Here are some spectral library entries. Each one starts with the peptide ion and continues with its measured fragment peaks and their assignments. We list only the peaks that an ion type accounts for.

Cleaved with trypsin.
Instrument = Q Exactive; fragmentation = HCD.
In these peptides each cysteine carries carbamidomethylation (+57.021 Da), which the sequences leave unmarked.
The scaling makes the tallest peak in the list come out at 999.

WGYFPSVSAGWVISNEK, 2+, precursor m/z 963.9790
[136.076, 691] <imm. Y> | [147.113, 102] <y1> | [157.097, 51] <PS-CO internal> | [159.091, 436] <imm. W> | [167.081, 112] <PS-H2O internal> | [185.092, 97] <PS internal> | [187.108, 52] <SV internal> | [201.123, 82] <IS internal> |
[216.098, 75] <SAG internal> | [217.133, 61] <FP-CO internal> | [221.092, 62] <GY internal> | [244.093, 50] <NE internal> | [244.108, 999] <b2> | [245.129, 78] <FP internal> | [258.144, 57] <y2-H2O> | [266.149, 122] <PSV-H2O internal> |
[284.160, 74] <PSV internal> | [371.192, 50] <PSVS internal> | [390.198, 52] <y3> | [402.177, 55] <SAGW internal> | [407.171, 692] <b3> | [477.230, 300] <y4> | [526.245, 108] <a4> | [554.239, 49] <b4> |
[590.314, 202] <y5> | [689.382, 96] <y6> | [875.459, 59] <y7> | [932.482, 135] <y8> | [1003.522, 70] <y9> | [1073.531, 49] <y10-NH3> | [1090.550, 219] <y10> | [1276.656, 55] <y12> |
[1277.656, 86] <y12+i> | [1373.705, 376] <y13> | [1374.709, 495] <y13+i>
Estimated probability: 99%

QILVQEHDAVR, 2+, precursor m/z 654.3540
[101.071, 274] <a1> | [110.071, 667] <imm. H> | [158.092, 126] <y1-NH3> | [175.119, 835] <y1> | [185.165, 256] <LV-CO internal> | [213.159, 102] <LV internal> | [214.155, 999] <a2> | [224.139, 316] <b2-H2O> |
[228.134, 122] <VQ internal> | [242.150, 525] <b2> | [337.223, 275] <b3-H2O> | [338.207, 285] <b3-NH3> | [345.224, 478] <y3> | [355.233, 254] <b3> | [418.704, 147] <y7-H2O^2> | [419.196, 163] <y7-NH3^2> |
[460.252, 171] <y4> | [477.243, 142] <y8^2> | [533.786, 137] <y9^2> | [597.310, 386] <y5> | [645.352, 328] <p-H2O^2> | [645.851, 372] <p-H2O^2+i> | [726.352, 369] <y6> | [836.401, 116] <y7-H2O> |
[837.386, 221] <y7-NH3> | [854.411, 602] <y7> | [953.478, 456] <y8> | [1066.564, 523] <y9>
Estimated probability: 90%